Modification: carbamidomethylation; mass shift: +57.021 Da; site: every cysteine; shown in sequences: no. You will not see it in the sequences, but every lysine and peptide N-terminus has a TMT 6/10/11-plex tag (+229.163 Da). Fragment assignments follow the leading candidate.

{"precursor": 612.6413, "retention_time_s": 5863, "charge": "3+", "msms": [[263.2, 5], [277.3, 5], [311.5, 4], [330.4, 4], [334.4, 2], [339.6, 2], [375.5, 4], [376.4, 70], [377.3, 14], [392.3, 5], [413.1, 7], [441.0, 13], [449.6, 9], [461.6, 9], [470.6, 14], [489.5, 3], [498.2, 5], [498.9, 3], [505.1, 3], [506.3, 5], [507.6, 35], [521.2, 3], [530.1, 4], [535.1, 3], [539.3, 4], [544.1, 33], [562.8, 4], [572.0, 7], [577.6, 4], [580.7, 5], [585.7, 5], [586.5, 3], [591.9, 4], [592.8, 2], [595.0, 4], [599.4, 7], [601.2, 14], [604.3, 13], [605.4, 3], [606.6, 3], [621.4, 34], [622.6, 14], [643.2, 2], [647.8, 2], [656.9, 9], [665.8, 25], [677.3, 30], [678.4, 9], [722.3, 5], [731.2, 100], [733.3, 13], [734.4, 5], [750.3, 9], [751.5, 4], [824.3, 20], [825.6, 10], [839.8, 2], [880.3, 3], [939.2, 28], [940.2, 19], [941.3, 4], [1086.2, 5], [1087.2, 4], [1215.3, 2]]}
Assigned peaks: y1 +K 376.4 | y2 +M 507.6 | y3 +N 621.4 | y4 +E 750.3 | y5²⁺ +F 449.6 | b5 677.3 | b6 +F 824.3 | b7²⁺ +D 470.6 | b8²⁺ +F 544.1 | b11²⁺ +ENM 731.2 | y3-NH3 604.3 | y4-NH3 733.3 | y3-NH3 M+1 605.4 | b5 M+1 678.4 | y4-NH3 M+1 734.4 | y4 M+1 751.5
Sequence: M(ox)AGTAFDFENMK
Match confidence: confident
Chemical formula: C75[13C]8H128N16[15N]2O24S2
Theoretical neutral mass: 1834.8999 Da
Error: +1.2 ppm
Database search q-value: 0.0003
Source protein: Rab GDP dissociation inhibitor alpha (GDI1, P31150)
Protein positions: 424-435
Residues the ladder does not order: M1-A5

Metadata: Species of origin: Homo sapiens. Conditions of this sample: run type: fraction series; material: hiPSC-derived pancreatic endocrine cells and adult pancreatic islets (mixed in TMT pool); extract: basic pH reversed-phase peptide fraction. The enzyme used for digestion was trypsin. For these measurements the instrument was Orbitrap Fusion and fragmentation was done by CID. Expect fragment mass errors of up to 0.5 m/z.